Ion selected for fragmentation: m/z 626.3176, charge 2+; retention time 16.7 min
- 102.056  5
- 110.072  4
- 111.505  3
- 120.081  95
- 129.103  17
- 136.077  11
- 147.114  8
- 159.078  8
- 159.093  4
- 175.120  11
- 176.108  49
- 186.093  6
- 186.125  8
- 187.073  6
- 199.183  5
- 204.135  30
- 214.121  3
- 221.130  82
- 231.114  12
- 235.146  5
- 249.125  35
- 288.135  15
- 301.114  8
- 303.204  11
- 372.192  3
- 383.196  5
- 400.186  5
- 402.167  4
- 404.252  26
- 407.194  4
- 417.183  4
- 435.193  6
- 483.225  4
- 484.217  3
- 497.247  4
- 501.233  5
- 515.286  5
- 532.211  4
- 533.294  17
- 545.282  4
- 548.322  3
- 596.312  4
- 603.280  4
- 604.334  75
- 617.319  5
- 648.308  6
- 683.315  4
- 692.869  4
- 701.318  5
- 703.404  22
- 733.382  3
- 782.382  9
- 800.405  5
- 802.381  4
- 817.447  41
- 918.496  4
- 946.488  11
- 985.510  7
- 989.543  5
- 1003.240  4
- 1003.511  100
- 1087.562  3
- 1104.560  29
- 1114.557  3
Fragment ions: 147.114 y1 +K, 204.135 y2 +G, 303.204 y3 +V, 404.252 y4 +T, 533.294 y5 +E, 604.334 y6 +A, 703.404 y7 +V, 817.447 y8 +N, 946.488 y9 +E, 1003.511 y10 +G, 1104.560 y11 +T, 249.125 b2 +FT, 435.193 b4 +GE, 648.308 b6 +NV, 129.103 y1-H2O, 186.125 y2-H2O, 515.286 y5-H2O, 231.114 b2-H2O, 288.135 b3-H2O, 417.183 b4-H2O, 532.211 b5-NH3, 221.130 a2, 407.194 a4, 159.078 int(TG), 187.073 int(GE), 214.121 int(NV), 301.114 int(GEN), 400.186 int(GENV), 402.167 int(TGEN), 102.056 imm(E), 120.081 imm(F)
Best hit: FTGENVAETVGK
Posterior probability: 0.99
Modified residues: none
Calculated monoisotopic mass: 1250.6143 Da
Mass error: +5.1 ppm
Intensity explained: 78%
Protein: Flagellar biosynthesis protein FlhF (DEACI_0254, A0A8S0WHW0)
Protein positions: 6-17
Order taken from the database: none

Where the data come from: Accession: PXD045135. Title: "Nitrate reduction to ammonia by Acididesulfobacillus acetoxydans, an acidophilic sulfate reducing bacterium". The sample was taken from Acididesulfobacillus acetoxydans. Conditions of this sample: strain: DSM 29876; material: cells; medium: anoxic basal medium with glycerol and yeast extract; time: mid-exponential phase; treatment: nitrate as electron acceptor (20 mM nitrate). Protease used: trypsin. Instrument and fragmentation method: Orbitrap Exploris 480, HCD.